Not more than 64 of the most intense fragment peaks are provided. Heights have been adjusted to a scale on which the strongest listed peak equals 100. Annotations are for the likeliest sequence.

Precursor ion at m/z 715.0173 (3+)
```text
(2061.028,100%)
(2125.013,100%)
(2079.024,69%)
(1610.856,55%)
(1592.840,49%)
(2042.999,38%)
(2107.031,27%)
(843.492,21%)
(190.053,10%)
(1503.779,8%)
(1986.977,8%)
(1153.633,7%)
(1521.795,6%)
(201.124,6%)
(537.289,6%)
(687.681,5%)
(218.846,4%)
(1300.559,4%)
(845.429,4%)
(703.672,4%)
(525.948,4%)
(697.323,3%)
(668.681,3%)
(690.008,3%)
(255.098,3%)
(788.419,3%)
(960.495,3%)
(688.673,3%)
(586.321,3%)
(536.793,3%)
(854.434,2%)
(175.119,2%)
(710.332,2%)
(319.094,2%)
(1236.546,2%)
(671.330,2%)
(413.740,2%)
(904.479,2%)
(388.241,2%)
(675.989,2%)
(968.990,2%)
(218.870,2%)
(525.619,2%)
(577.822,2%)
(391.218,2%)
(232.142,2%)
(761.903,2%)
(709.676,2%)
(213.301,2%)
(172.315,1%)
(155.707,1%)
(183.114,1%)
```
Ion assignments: b1 = 190.05; y2 = 232.14; b2-CH4SO = 255.10; b2 = 319.09; y3 = 388.24; y7-NH3++ = 413.74; y10-NH3++ = 577.82; y10++ = 586.32; y14-NH3++ = 761.90; y7 = 843.49; y16-H2O++ = 854.43; y17-NH3++ = 904.48; y18-NH3++ = 968.99; y10-H2O = 1153.63; b12-CH4SO = 1236.55; b12 = 1300.56; y14-H2O = 1521.80; y15-H2O = 1592.84; y15 = 1610.86
Proposed sequence: [+42.0106]-M[+15.9949]EVDAPGVDGRDGLRERRG (prob. 90%)
Mods: acetylation on the N-terminus and oxidation on M1; Calculated mass: 2142.0236 Da; Mass error: +3.0 ppm; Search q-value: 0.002; Protein match: Sarcoplasmic/endoplasmic reticulum calcium ATPase regulator ARLN (ARLN, Q8WVX3); Position in protein: 1-19; Protein's organism: Homo sapiens; Observed mass: 2142.030 Da; Stretches of unproven order: V3-D4, A5-D9, G10-D12, G13-E16, R18-G19

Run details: The specimen is from Homo sapiens. Sample conditions: extract: MHC class I immunoprecipitated peptides. No protease was added before measurement. Measured on orbitrap.